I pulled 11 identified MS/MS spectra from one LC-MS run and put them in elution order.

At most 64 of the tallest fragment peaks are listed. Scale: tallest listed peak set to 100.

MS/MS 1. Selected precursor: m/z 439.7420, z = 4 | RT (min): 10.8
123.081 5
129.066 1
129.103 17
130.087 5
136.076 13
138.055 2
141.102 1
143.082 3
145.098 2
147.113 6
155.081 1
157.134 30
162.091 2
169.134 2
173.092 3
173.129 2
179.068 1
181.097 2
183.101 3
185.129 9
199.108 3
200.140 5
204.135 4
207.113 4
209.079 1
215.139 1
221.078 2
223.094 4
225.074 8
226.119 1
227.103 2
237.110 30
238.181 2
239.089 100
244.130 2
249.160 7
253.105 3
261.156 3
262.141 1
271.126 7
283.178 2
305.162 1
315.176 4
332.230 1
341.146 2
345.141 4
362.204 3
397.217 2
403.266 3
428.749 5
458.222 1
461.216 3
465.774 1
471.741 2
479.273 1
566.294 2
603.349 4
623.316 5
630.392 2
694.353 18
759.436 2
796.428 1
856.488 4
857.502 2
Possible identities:
#1 AM[Oxidation]KNPVAATPENIAKGK - strong
Ion assignments: y1-H2O = 129.10; y1-NH3 = 130.09; y1 = 147.11; b2-CH4SO = 155.08; y2 = 204.14; b5-NH3²⁺ = 271.13; b3-CH4SO = 283.18; y3 = 332.23; b4-CH4SO = 397.22; y4 = 403.27; y8²⁺ = 428.75; b4 = 461.22; y9²⁺ = 479.27; y6 = 630.39; y7 = 759.44; y8 = 856.49

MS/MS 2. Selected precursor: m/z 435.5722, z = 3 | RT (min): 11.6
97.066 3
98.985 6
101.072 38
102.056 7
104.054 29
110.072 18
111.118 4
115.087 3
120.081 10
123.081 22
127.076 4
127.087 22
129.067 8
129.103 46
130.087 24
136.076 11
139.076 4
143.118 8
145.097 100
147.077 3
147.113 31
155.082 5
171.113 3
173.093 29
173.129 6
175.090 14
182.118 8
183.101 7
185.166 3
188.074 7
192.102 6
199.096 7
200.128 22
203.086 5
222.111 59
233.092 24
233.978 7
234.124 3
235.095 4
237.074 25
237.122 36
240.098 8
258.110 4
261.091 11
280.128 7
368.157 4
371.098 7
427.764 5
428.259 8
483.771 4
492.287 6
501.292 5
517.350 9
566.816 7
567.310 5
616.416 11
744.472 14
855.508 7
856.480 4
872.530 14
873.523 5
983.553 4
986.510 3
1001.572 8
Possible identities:
#1 TAMEQQVRTLK - very strong
Ion assignments: immonium Q = 101.07; immonium E = 102.06; immonium M = 104.05; y1-H2O = 129.10; y1-NH3 = 130.09; a2 = 145.10; y1 = 147.11; b2-H2O = 155.08; b2 = 173.09; y7-H2O²⁺ = 427.76; y7-NH3²⁺ = 428.26; y8-H2O²⁺ = 492.29; y8²⁺ = 501.29; y4 = 517.35; y9²⁺ = 566.82; y5 = 616.42; y6 = 744.47; y7-NH3 = 855.51; y7 = 872.53; y8-H2O = 983.55; y8 = 1001.57

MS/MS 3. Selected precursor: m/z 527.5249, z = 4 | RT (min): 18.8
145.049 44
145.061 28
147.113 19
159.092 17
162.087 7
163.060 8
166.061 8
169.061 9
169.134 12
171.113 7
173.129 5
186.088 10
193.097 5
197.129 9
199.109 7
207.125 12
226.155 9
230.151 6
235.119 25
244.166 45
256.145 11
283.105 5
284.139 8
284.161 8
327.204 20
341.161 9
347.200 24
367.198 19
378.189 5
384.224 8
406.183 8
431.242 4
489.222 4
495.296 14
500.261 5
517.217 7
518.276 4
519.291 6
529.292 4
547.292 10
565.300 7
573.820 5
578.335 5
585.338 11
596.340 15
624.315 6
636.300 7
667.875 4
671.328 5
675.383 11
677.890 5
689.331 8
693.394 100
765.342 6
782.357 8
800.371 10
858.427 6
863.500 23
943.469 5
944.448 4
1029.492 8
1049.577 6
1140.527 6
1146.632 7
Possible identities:
#1 SGQGNPHPVSPWGLPTKGYK - strong
Ion assignments: b2 = 145.06; y1 = 147.11; immonium W = 159.09; internal PVS = 284.16; internal PTK = 327.20; internal PWG = 341.16; y6²⁺ = 347.20; y3 = 367.20; internal PTKG = 384.22; internal GNPH = 406.18; internal PHPV = 431.24; y4 = 495.30; internal PHPVS = 518.28; internal PTKGY = 547.29; y10²⁺ = 573.82; y5-H2O = 578.34; y5 = 596.34; internal PVSPWG = 624.32; y6-H2O = 675.38; y6 = 693.39; y8 = 863.50; y9 = 1049.58; y10 = 1146.63

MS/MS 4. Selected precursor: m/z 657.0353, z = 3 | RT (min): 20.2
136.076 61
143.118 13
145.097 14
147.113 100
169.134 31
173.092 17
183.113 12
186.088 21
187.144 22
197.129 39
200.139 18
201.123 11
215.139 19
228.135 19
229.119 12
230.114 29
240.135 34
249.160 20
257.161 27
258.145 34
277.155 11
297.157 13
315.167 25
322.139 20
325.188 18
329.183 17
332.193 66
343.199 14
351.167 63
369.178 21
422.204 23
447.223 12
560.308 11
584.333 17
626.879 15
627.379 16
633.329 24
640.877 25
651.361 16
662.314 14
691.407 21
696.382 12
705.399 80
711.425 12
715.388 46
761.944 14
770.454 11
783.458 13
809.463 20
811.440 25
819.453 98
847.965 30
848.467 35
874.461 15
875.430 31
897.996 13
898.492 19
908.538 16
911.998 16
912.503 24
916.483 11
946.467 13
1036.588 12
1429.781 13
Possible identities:
#1 SEARRLIVQGGIELDGQK - strong
Ion assignments: y1 = 147.11; internal GGI = 228.14; y2-H2O = 257.16; y2-NH3 = 258.15; y3-NH3 = 315.17; y3 = 332.19; y4 = 447.22; y5 = 560.31; b11²⁺ = 584.33; b12²⁺ = 640.88; parent-NH3³⁺ = 651.36; b6-NH3 = 696.38; b13²⁺ = 705.40; b14²⁺ = 761.94; b7-NH3 = 809.46; b15²⁺ = 819.45; b16²⁺ = 847.97; b16²⁺ isotope = 848.47; b8-NH3 = 908.54; b17²⁺ = 912.00; b17²⁺ isotope = 912.50; y9 = 916.48; b9-NH3 = 1036.59

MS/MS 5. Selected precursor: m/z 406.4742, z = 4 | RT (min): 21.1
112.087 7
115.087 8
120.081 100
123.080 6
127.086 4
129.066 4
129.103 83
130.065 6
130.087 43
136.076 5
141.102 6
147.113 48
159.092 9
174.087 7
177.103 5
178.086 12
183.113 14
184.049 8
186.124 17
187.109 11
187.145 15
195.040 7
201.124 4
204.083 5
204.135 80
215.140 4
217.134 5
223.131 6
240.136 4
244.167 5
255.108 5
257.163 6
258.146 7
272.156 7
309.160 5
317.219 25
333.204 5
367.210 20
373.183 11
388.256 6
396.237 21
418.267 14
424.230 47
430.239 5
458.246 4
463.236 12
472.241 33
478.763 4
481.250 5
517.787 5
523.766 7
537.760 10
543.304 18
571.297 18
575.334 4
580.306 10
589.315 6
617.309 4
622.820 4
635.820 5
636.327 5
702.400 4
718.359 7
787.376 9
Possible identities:
#1 EVRGFTDRMITLGK - strong
Ion assignments: immonium R-NH3 = 112.09; immonium F = 120.08; y1-H2O = 129.10; y1-NH3 = 130.09; y1 = 147.11; y2-H2O = 186.12; y2-NH3 = 187.11; internal IT-CO = 187.15; a2 = 201.12; y2 = 204.14; internal IT = 215.14; y3 = 317.22; b3-H2O = 367.21; internal TDR = 373.18; y4 = 418.27; b4-H2O = 424.23; b8-H2O²⁺ = 472.24; b8²⁺ = 481.25; y9²⁺ = 517.79; b9-H2O²⁺ = 537.76; b5-H2O = 571.30; b5 = 589.32; b7-H2O = 787.38

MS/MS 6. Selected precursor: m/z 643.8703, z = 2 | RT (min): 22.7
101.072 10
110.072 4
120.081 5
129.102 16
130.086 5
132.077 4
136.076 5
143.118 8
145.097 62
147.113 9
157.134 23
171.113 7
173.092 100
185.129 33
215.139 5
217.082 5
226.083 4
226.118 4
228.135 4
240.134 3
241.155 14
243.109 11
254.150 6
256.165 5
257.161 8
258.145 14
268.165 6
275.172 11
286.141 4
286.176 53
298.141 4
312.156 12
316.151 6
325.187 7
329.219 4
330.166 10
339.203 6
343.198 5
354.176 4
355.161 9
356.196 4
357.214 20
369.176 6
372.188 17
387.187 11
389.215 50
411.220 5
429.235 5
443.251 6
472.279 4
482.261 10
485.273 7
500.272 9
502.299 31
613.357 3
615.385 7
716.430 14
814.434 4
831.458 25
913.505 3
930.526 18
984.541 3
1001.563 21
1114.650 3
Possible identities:
#1 TAIAVDTIINQK - very strong
Ion assignments: immonium Q = 101.07; y1-H2O = 129.10; y1-NH3 = 130.09; internal AV-CO = 143.12; a2 = 145.10; y1 = 147.11; internal AI-CO = 157.13; internal AV = 171.11; b2 = 173.09; internal AI = 185.13; internal TI = 215.14; internal DT = 217.08; internal IN = 228.14; internal NQ = 243.11; internal AIA = 256.17; y2-H2O = 257.16; y2-NH3 = 258.15; b3-H2O = 268.17; y2 = 275.17; internal AVD = 286.14; b3 = 286.18; internal VDT-H2O = 298.14; internal DTI-H2O = 312.16; internal VDT = 316.15; a4 = 329.22; internal DTI = 330.17; b4-H2O = 339.20; internal INQ = 356.20; b4 = 357.21; y3-NH3 = 372.19; internal AVDT = 387.19; y3 = 389.22; internal VDTI = 429.24; internal DTII = 443.25; y4-NH3 = 485.27; y4 = 502.30; y5 = 615.39; y6 = 716.43; y7-NH3 = 814.43; y7 = 831.46; y8-NH3 = 913.51; y8 = 930.53; y9-NH3 = 984.54; y9 = 1001.56; y10 = 1114.65

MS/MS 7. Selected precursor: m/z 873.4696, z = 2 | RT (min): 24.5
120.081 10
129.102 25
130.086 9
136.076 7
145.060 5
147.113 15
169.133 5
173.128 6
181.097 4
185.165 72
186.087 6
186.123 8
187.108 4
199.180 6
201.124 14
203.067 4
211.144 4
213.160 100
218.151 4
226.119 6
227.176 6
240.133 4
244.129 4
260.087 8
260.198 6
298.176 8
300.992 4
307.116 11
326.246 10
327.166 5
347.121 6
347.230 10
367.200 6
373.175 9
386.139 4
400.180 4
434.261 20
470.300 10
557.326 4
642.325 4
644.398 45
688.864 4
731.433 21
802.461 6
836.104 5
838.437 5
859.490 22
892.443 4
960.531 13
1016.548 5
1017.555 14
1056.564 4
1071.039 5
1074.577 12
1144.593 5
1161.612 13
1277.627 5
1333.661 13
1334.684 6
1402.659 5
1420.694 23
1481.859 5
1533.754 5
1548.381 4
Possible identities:
#1 VLISGDSGGTGASPLSSIK - very strong
Ion assignments: y1-H2O = 129.10; y1-NH3 = 130.09; internal SG = 145.06; y1 = 147.11; internal IS-CO = 173.13; a2 = 185.17; internal LI-CO = 199.18; internal IS = 201.12; internal DS = 203.07; internal PL = 211.14; b2 = 213.16; internal LI = 227.18; internal SGD = 260.09; y2 = 260.20; internal SPL = 298.18; b3 = 326.25; internal SGDS = 347.12; y3 = 347.23; internal ISGD = 373.18; y4 = 434.26; b5 = 470.30; y6 = 644.40; y7 = 731.43; y8 = 802.46; y9 = 859.49; y10 = 960.53; y11 = 1017.56; y12-H2O = 1056.56; y12 = 1074.58; y13-NH3 = 1144.59; y13 = 1161.61; y15 = 1333.66; y16 = 1420.69; y17 = 1533.75

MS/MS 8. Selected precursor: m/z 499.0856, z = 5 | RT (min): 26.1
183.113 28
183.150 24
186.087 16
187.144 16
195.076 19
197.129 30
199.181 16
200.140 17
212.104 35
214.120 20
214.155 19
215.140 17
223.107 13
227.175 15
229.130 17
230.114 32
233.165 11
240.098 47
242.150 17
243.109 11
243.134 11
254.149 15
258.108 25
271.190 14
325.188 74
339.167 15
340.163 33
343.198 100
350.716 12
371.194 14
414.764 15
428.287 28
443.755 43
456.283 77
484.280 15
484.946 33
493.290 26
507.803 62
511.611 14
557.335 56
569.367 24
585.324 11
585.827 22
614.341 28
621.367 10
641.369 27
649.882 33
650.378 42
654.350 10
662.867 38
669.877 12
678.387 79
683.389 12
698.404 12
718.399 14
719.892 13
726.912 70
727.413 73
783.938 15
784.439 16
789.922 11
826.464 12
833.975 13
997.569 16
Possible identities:
#1 ITQLIEQVNPGGQVWNVRVGRK - very strong
Ion assignments: internal GQ = 186.09; a2 = 187.14; b2-H2O = 197.13; internal LI-CO = 199.18; internal NP = 212.10; internal VN = 214.12; internal QL-CO = 214.16; b2 = 215.14; internal LI = 227.18; internal TQ = 230.11; internal EQ-H2O = 240.10; internal QL = 242.15; internal GGQ = 243.11; internal IE = 243.13; internal EQ = 258.11; b3-H2O = 325.19; internal PGGQ = 340.16; b3 = 343.20; internal IEQ = 371.19; y7²⁺ = 414.76; a4 = 428.29; b4 = 456.28; internal QLIE = 484.28; y13³⁺ = 484.95; y8²⁺ = 507.80; y9²⁺ = 557.34; b5 = 569.37; y10²⁺ = 621.37; y11-NH3²⁺ = 641.37; y11²⁺ = 649.88; y11²⁺ isotope = 650.38; y12-NH3²⁺ = 669.88; y12²⁺ = 678.39; b6 = 698.40; y13-NH3²⁺ = 718.40; y13²⁺ = 726.91; y13²⁺ isotope = 727.41; y14²⁺ = 783.94; y14²⁺ isotope = 784.44; b7 = 826.46; y8-NH3 = 997.57

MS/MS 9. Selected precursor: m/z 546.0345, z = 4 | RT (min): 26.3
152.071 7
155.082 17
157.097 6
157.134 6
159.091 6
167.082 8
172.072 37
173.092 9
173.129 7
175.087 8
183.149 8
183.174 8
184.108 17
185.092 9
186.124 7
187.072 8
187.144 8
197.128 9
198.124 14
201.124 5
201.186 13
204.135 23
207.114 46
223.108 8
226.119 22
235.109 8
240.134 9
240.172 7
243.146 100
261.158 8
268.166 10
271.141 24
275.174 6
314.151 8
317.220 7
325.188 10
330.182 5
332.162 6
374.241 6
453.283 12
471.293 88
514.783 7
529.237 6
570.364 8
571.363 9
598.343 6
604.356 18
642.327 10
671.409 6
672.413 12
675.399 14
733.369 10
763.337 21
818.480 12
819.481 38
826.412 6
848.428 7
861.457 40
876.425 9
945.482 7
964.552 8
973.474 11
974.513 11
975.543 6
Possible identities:
#1 AYGERGELPSFIGEAGPFRK - strong
Ion assignments: a2 = 207.11; b2 = 235.11; y5 = 604.36; y6 = 675.40; b7 = 763.34; a8 = 848.43; y8 = 861.46; b8 = 876.43; y17²⁺ = 945.48; b9 = 973.47

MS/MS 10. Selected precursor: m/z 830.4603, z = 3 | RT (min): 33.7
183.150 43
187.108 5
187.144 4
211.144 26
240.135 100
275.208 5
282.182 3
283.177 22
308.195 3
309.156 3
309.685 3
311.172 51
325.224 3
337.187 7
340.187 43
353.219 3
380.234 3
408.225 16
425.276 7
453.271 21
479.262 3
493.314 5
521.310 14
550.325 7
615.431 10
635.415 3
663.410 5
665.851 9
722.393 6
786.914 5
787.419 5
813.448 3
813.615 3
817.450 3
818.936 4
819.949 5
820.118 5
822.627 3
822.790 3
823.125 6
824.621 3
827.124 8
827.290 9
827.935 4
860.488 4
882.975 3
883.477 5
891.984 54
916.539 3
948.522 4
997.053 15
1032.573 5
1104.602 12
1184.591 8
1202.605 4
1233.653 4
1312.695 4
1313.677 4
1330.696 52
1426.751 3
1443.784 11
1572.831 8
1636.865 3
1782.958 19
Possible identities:
#1 SVPAAAPIPIELPEGMWDRIAKK - very strong
Ion assignments: b2 = 187.11; internal PAA = 240.14; y2 = 275.21; internal API = 282.18; internal PAAA = 311.17; b4-H2O = 337.19; internal PIE = 340.19; internal AAPI = 353.22; b5-H2O = 408.23; internal IPIE = 453.27; b6-H2O = 479.26; internal PAAAPI = 521.31; internal PIPIE = 550.33; y5 = 615.43; internal PIPIEL = 663.41; y11²⁺ = 665.85; y12²⁺ = 722.39; y13²⁺ = 786.91; y13²⁺ isotope = 787.42; y15-H2O²⁺ = 882.98; y15-NH3²⁺ = 883.48; y15²⁺ = 891.98; y7 = 916.54; y16²⁺ = 948.52; y17²⁺ = 997.05; y18²⁺ = 1032.57; y9 = 1104.60; y10 = 1233.65; y11-H2O = 1312.70; y11-NH3 = 1313.68; y11 = 1330.70; y12-NH3 = 1426.75; y12 = 1443.78; y13 = 1572.83; y15 = 1782.96

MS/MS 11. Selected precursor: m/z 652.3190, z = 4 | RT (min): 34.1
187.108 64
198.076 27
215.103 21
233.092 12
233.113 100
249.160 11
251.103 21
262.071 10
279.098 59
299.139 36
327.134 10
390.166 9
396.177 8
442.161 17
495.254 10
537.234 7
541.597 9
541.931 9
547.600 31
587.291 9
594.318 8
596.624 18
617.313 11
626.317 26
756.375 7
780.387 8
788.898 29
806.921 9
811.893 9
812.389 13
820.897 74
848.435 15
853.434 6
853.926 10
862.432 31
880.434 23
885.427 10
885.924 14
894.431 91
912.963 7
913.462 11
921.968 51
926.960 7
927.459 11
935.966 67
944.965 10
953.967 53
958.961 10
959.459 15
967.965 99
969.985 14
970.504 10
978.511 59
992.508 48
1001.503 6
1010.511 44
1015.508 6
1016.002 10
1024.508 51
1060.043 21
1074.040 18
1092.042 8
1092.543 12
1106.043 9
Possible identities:
#1 EVDTM[Oxidation]RLRPHPYEFFLYYDV - strong
Ion assignments: y2-H2O = 215.10; y2 = 233.11; internal YD-CO = 251.10; internal YD = 279.10; internal YY-CO = 299.14; internal YY = 327.13; internal PYE = 390.17; y3 = 396.18; internal YYD = 442.16; internal PYEF = 537.23; b13³⁺ = 547.60; internal FLYY = 587.29; b14³⁺ = 596.62; b10-H2O²⁺ = 617.31; b10²⁺ = 626.32; b12²⁺ = 756.38; b13-H2O²⁺ = 811.89; b13-NH3²⁺ = 812.39; b13²⁺ = 820.90; b14-H2O²⁺ = 885.43; b14-NH3²⁺ = 885.92; b14²⁺ = 894.43; b15-H2O²⁺ = 958.96; b15-NH3²⁺ = 959.46; b15²⁺ = 967.97; b16-H2O²⁺ = 1015.51; b16-NH3²⁺ = 1016.00; b16²⁺ = 1024.51; b17²⁺ = 1106.04

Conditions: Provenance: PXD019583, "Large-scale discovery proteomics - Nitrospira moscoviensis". Source organism: Nitrospira moscoviensis. Experimental condition: strain: M-1; genome: NZ_CP011801.1; material: cells; medium: NOB mineral salts medium with nitrite; setting: membrane bioreactor, steady state; extract: membrane protein fraction (DDM solubilised). For digestion, trypsin was used. Spectra were acquired on Q Exactive.